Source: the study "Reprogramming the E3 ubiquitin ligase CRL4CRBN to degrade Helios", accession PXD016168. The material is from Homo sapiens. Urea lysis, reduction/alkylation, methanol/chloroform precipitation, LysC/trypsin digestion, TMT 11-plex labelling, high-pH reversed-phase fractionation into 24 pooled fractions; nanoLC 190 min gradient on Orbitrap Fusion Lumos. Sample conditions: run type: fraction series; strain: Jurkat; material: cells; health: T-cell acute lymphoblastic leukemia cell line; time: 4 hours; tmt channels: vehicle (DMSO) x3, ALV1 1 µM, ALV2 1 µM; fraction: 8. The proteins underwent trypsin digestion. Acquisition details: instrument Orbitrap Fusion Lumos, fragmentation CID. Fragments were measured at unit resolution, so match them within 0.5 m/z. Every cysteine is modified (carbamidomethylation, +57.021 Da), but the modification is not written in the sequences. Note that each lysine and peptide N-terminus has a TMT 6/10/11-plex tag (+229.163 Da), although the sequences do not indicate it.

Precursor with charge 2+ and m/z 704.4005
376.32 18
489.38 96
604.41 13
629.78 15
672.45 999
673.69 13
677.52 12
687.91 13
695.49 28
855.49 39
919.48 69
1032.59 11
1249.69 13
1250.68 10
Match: GM(+15.99)QLEDLK
Reliability: 90%
Mods: oxidation on M2 | Chemical formula: C55[13C]8H108N12[15N]2O19S | Calculated mass: 1406.7845 Da | Precursor error: +1.4 ppm | Explained intensity: 17% | Bonds covered: 3 of 7 | Source protein: NF-kappa-B essential modulator (IKBKG, Q9Y6K9) | Neutral mass: 1406.786 Da
Matched peaks: y1 at 376.32, y2 at 489.38, y3 at 604.41, p-H2O²⁺ at 695.49, b6 at 919.48, b7 at 1032.59